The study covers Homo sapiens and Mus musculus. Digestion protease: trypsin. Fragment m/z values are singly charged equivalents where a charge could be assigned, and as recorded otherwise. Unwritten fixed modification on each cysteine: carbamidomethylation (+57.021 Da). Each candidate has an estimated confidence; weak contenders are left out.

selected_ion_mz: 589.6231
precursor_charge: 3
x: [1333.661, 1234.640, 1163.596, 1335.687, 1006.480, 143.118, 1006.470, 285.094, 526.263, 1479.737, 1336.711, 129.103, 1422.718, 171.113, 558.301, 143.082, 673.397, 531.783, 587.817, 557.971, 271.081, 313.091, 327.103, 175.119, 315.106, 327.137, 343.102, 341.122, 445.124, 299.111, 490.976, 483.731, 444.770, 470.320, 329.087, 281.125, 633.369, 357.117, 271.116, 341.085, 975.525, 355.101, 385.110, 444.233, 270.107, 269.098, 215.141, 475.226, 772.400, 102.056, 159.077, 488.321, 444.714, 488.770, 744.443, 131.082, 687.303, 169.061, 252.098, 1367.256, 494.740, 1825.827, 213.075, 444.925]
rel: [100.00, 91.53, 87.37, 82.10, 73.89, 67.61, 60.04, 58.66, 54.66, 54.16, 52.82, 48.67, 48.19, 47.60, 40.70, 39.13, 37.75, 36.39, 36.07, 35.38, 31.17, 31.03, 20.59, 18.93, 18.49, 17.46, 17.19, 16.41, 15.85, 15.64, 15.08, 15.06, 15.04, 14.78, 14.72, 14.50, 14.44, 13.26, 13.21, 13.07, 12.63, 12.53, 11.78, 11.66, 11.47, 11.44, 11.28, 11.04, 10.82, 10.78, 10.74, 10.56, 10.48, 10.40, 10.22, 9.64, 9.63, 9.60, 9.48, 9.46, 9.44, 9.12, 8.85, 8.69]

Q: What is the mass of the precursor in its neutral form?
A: Evaluating 3 × (m/z − 1.00728) gives 1765.847 Da.

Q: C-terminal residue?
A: Lysine, i.e. K.

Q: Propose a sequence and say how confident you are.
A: EGTGSTATSSGSAGGAVGKGK
Posterior probability: 99%

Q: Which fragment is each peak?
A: {"102.056": "a(1)+", "129.103": "y(1)-H2O+", "159.077": "a(2)+", "169.061": "b(2)-H2O+", "270.107": "b(3)-H2O+", "488.321": "y(5)+", "531.783": "y(13)++", "673.397": "y(8)+", "687.303": "b(8)-H2O+", "744.443": "y(9)+", "975.525": "y(12)+", "1163.596": "y(14)+", "1234.640": "y(15)+", "1335.687": "y(16)+", "1422.718": "y(17)+", "1479.737": "y(18)+"}

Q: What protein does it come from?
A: Eukaryotic translation initiation factor 3 subunit H (Eif3h, Q91WK2, Mus musculus), residues 6 to 26 (not unique: other genes encoding it, 1).

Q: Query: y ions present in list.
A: y5, y8, y9, y12, y13, y14, y15, y16, y17 and y18.